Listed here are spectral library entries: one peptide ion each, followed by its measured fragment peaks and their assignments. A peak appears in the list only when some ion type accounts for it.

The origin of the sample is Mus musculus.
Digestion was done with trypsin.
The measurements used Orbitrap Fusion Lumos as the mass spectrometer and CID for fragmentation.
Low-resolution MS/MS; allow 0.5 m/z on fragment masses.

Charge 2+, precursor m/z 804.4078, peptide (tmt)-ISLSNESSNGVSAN
291.2(17) "y3"
343.3(6) "b1"
447.2(4) "y5"
543.3(9) "b3 or y6-H2O"
630.5(8) "b4"
648.4(6) "y7"
735.3(10) "y8"
744.5(6) "b5"
795.4(31) "precursor-H2O++"
873.5(24) "b6"
960.6(13) "b7"
978.5(3) "y10"
1047.6(13) "b8"
1065.5(6) "y11"
1161.8(12) "b9"
1218.6(6) "b10"
1265.7(6) "y13"
1300.7(4) "b11-NH3"
1317.9(100) "b11"
1404.9(10) "b12"
Reliability: 0.99

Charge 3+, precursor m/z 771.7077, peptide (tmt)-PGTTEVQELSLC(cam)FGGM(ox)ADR
290.1(6) "y2"
361.1(7) "y3"
508.2(6) "y4"
536.2(29) "b8++"
565.3(29) "y10++ or y5"
593.0(26) "b9++"
622.1(34) "y6"
623.1(5) "y6 isotope"
627.4(46) "b10-H2O++"
636.4(22) "b10++"
683.7(33) "b11-H2O++"
715.3(8) "b5"
750.5(100) "y13++"
814.3(14) "b6"
874.8(9) "b14++"
903.3(7) "b15++"
929.4(32) "y8"
976.9(17) "b16++"
1012.5(7) "b17++"
1042.4(16) "y9"
1070.1(6) "b18++"
1071.4(12) "b8"
1129.4(11) "y10"
1184.5(23) "b9"
1185.4(9) "b9 isotope"
1253.5(5) "b10-H2O"
Reliability: 0.99

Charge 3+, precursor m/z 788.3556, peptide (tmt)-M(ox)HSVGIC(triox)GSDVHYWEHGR
369.3(16) "y3"
498.4(16) "y4 or y12+++"
514.4(7) "b2"
600.0(22) "y9++"
643.4(24) "y10++"
672.2(100) "y11++"
682.4(7) "b4-H2O"
684.3(33) "y5"
685.3(17) "y5 isotope"
700.3(36) "b4"
701.4(14) "b4 isotope"
747.2(20) "y12++"
757.3(7) "b5"
758.9(24) "b12++"
832.7(53) "y14++"
847.3(41) "y6"
848.2(27) "y6 isotope"
870.4(25) "b6"
871.4(12) "b6 isotope"
925.8(19) "y16++"
984.3(11) "y7"
998.1(13) "b15++"
1078.5(4) "b8"
1280.5(6) "b10"
1379.6(8) "b11"
Reliability: 0.85

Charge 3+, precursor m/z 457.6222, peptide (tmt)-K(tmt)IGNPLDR
175.2(16) "y1"
294.2(6) "b1++"
350.8(3) "b2++"
379.4(4) "b3++"
436.4(37) "b4++"
451.8(13) "precursor-H2O+++"
484.9(5) "b5++"
500.3(5) "y4"
541.4(12) "b6++"
598.9(100) "b7++"
614.4(1) "y5"
671.3(3) "y6"
784.5(3) "y7"
Reliability: 0.99

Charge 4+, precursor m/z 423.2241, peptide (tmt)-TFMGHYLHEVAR
175.3(22) "y1"
246.3(22) "y2"
306.5(24) "y5++"
331.4(9) "b1"
342.5(43) "y8+++"
345.4(45) "y3"
361.4(23) "y9+++"
363.0(12) "y6++"
402.5(36) "b5++"
405.2(12) "y10+++"
406.5(60) "b8+++"
444.5(39) "y7++"
449.5(53) "b9+++"
456.3(8) "y4-H2O"
474.4(64) "y4"
475.5(16) "y4 isotope"
478.3(69) "b2"
479.4(12) "b2 isotope"
482.5(9) "b10+++"
484.1(55) "b6++"
513.1(42) "y8++"
540.4(43) "b7++"
541.5(100) "y9++"
607.1(12) "y10++"
609.2(62) "b8++"
611.3(12) "y5"
666.3(27) "b4"
667.4(8) "b4 isotope"
673.5(11) "b9++"
724.5(9) "y6"
749.7(31) "b11-H2O++"
887.4(7) "y7"
Reliability: 0.99